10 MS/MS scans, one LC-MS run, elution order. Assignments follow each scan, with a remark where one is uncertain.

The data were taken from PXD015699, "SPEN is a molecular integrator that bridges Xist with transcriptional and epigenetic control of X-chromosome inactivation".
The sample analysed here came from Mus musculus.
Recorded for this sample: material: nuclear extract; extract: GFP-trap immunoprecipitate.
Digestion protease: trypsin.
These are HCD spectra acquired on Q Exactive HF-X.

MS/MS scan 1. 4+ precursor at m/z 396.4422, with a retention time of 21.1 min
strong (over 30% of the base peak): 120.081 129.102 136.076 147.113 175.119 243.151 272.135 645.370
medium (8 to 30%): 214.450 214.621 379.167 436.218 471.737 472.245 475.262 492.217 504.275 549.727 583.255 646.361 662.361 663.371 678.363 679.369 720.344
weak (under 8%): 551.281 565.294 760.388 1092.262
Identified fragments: y1+ +R at 175.119, y4++ +GPR at 243.151, b4+ at 492.217, b9++ at 549.727, Y immonium at 136.076
Interpretation: DGYRDGYRDGPRR (confidence 55%) / another sequence or form (confidence 45%)

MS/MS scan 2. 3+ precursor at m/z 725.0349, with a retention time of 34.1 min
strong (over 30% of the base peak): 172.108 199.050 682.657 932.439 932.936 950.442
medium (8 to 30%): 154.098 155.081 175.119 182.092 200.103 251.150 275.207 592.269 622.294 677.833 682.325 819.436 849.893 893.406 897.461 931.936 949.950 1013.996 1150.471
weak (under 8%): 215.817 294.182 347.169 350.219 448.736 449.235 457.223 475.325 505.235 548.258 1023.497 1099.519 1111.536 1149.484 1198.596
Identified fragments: y2+ +KK at 275.207, y4+ +SI at 475.325, y12++ at 677.833, b7+ at 819.436, b9+ +YE at 1111.536, b15++ at 849.893, b16++ +S at 893.406, b17++ +I at 949.950, b18++ +K at 1013.996
Interpretation: ARVTYIDYEGRSDGDSIKK (confidence 90%)
Elemental formula: C93H149N27O33
Calculated monoisotopic mass: 2172.0811 Da
Intensity explained: 22%
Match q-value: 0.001
Source protein: Cleavage and polyadenylation specificity factor subunit 2 (Cpsf2, O35218)

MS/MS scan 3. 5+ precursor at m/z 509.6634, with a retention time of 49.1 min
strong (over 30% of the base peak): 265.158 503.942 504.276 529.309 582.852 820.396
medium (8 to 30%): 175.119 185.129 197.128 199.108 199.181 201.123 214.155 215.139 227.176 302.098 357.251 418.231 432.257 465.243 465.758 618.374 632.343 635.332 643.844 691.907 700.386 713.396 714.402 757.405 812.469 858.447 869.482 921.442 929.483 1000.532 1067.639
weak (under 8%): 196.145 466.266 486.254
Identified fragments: y3+ +PLK at 357.251, y9+ at 1067.639, y10++ +P at 582.852, y11++ +A at 618.374, y12++ +F at 691.907, b4+ at 486.254
Interpretation: IKDEPEDDGYFAPPKEDIKPLK (confidence 90%)
Elemental formula: C116H178N26O38
Calculated monoisotopic mass: 2543.2795 Da
Intensity explained: 14%
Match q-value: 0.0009
Source protein: DNA topoisomerase 1 (Top1, Q04750)
Probably co-isolated: GDEILAATMRPPEK [z=3] - b3+ at 302.098, y6+ at 757.405, y7+ at 858.447, y8+ at 929.483, y9+ at 1000.532

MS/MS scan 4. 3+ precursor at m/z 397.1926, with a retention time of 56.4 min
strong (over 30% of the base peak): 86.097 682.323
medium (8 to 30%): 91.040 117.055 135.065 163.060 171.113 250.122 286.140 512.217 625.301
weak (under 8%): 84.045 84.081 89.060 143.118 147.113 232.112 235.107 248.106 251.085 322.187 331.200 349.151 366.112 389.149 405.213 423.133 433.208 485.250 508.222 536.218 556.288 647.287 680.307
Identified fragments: y2+ +FR at 322.187, y3+ +Y at 485.250, y4+ +A at 556.288, b3+ +ANY at 349.151
Interpretation: ANYAVDAYFR (confidence 90%)
Elemental formula: C55H76N14O16
Calculated monoisotopic mass: 1188.5564 Da
Intensity explained: 2%
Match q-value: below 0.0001

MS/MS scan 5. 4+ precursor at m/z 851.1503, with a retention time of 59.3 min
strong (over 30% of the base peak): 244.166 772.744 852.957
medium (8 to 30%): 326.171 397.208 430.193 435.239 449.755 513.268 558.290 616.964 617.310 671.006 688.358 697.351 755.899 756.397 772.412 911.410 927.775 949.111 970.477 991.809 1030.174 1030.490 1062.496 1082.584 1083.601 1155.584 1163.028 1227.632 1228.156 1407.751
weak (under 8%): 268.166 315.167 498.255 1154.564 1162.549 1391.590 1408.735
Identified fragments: y3+ +LM[Oxidation]R at 435.239, y12++ at 755.899, y15++ +YHE at 970.477, y16+++ +A at 671.006, b3+ +DAK at 315.167, b4+ +D at 430.193, b5+ +K at 558.290, b12+ at 1391.590, y12++ isotope at 756.397
Interpretation: DAKDKLESEMEDAYHEHQANLLRQDLM[Oxidation]R (confidence 90%)
Elemental formula: C141H225N43O51S2
Calculated monoisotopic mass: 3400.5776 Da
Intensity explained: 18%
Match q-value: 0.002
Source protein: Splicing factor, proline- and glutamine-rich (Sfpq, Q8VIJ6)

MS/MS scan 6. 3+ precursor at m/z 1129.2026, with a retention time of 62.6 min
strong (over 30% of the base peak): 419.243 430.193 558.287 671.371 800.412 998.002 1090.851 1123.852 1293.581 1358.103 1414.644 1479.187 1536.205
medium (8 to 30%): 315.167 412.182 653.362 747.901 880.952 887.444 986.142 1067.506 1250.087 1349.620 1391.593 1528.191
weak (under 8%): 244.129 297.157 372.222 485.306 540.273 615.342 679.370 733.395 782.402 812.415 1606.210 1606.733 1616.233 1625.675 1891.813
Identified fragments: y3+ +LMR at 419.243, y10++ at 615.342, y11++ +Q at 679.370, y12++ +H at 747.901, y13++ +E at 812.415, y14++ +H at 880.952, y16++ +AY at 998.002, y20++ at 1250.087, y21++ +S at 1293.581, y22++ +E at 1358.103, y23++ +L at 1414.644, y25++ +DK at 1536.205, y27+++ +AK at 1090.851, b3+ +DAK at 315.167, b4+ +D at 430.193, b5+ +K at 558.287, b6+ +L at 671.371, b7+ +E at 800.412, b8+ +S at 887.444, b12+ at 1391.593, b14+ +AY at 1625.675, b16+ +HE at 1891.813, b3-H2O+ at 297.157, b4-H2O+ at 412.182, b5-H2O+ at 540.273, b6-H2O+ at 653.362, b7-H2O+ at 782.402, int. KD at 244.129, int. KDK at 372.222, int. KDKL at 485.306
Interpretation: DAKDKLESEMEDAYHEHQANLLRQDLMR (confidence 90%)
Elemental formula: C141H225N43O50S2
Calculated monoisotopic mass: 3384.5827 Da
Intensity explained: 75%
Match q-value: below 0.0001
Source protein: Splicing factor, proline- and glutamine-rich (Sfpq, Q8VIJ6)

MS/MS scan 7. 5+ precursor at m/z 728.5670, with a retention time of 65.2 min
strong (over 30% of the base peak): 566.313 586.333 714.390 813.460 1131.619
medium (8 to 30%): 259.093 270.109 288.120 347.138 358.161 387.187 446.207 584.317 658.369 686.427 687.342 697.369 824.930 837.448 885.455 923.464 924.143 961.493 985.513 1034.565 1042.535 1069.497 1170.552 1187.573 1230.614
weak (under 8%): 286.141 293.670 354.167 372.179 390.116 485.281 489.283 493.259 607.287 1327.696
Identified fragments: y8+ at 1034.565, y9+ +P at 1131.619, y9++ at 566.313, y14++ at 824.930, y24+++ at 923.464, b3+ +ASE at 288.120, b4+ +V at 387.187, b3-H2O+ at 270.109, int. LDG at 286.141, int. EEI-H2O at 354.167, int. EVE at 358.161, int. EEI at 372.179
Interpretation: ASEVEEILDGNDEKYKAVSISTEPPTYLREQK (confidence 60%) / another sequence or form (confidence 40%)

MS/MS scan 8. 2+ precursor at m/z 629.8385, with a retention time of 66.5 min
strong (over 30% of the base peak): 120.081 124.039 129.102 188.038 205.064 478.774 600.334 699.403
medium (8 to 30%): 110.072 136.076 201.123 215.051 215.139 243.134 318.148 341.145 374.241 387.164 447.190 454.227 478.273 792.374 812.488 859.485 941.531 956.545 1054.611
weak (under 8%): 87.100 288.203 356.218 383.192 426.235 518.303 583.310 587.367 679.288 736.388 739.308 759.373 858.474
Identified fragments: y3+ +NIK at 374.241, y5+ +PE at 600.334, y6+ +V at 699.403, y7+ +I at 812.488, y8+ +E at 941.531, y9+ +L at 1054.611, b2+ +GM[Oxidation] at 205.064, b3+ +L at 318.148, b4+ +E at 447.190, y1-H2O+ at 129.102, y5-NH3+ at 583.310, b4-CH4SO+ at 383.192, int. LE-CO at 215.139, int. LE at 243.134, int. PEN at 341.145, int. LEI at 356.218, int. PENI at 454.227
Interpretation: GM[Oxidation]LEIVPENIK (confidence 99%)
Elemental formula: C55H95N13O18S
Calculated monoisotopic mass: 1257.6639 Da
Intensity explained: 56%
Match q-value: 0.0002
Source protein: Nuclear receptor corepressor 1 (Ncor1, Q60974)

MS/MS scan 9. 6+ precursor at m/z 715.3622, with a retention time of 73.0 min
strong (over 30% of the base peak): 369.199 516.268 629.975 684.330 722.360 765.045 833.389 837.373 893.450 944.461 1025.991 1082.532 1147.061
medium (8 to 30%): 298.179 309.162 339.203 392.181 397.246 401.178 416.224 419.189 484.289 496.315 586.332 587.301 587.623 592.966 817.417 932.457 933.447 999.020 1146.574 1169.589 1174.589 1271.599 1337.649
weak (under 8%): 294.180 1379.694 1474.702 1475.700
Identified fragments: y3+ +GHR at 369.199, y4+ +F at 516.268, y5++ +T at 309.162, y7+ +TD at 833.389, y8+ +V at 932.457, y10+ +EL at 1174.589, y11+ +Y at 1337.649, y12+ +H at 1474.702, y15++ +PLT at 893.450, b4+ at 484.289, b7+ +FAD at 817.417, b15++ at 944.461, b15+++ at 629.975, b16++ +Y at 1025.991, b16+++ at 684.330, b17++ +L at 1082.532, int. LQP at 339.203, y12+ isotope at 1475.700
Interpretation: LRVDFADTEHRYQQQYLQPLPLTHYELVTDTFGHR (confidence 90%)
Elemental formula: C194H288N54O57
Calculated monoisotopic mass: 4286.1297 Da
Intensity explained: 61%
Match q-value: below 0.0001
Source protein: RNA-binding protein 15 (Rbm15, Q0VBL3)

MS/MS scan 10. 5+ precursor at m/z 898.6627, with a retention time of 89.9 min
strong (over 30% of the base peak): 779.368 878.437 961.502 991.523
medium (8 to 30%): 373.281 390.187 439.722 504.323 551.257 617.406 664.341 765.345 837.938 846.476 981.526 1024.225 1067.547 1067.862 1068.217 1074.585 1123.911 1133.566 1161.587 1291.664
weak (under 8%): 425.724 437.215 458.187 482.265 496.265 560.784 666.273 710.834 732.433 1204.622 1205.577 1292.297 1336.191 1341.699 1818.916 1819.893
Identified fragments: y3+ +LIK at 373.281, y4+ +M at 504.323, y5+ +I at 617.406, y6+ +D at 732.433, y7+ +N at 846.476, y8+ +D at 961.502, y9+ +L at 1074.585, y16+ at 1818.916, y30+++ at 1123.911, y32+++ +LE at 1204.622, b4+ at 437.215, b5+ +N at 551.257, b6+ +I at 664.341, b7+ +D at 779.368, b7++ at 390.187, b8+ +V at 878.437, b8++ at 439.722, b9+ +L at 991.523, b9++ at 496.265, b10++ +E at 560.784, b13++ +GNE at 710.834, b24++ at 1336.191, b29+++ at 1067.547, int. LDND at 458.187
Interpretation: LGEHNIDVLEGNEQFINAAK[Methyl]IITHPNFNGNTLDNDIMLIK (confidence 90%)
Elemental formula: C198H314N54O63S
Calculated monoisotopic mass: 4488.2747 Da
Intensity explained: 73%
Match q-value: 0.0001
Source protein: Trypsin (P00761)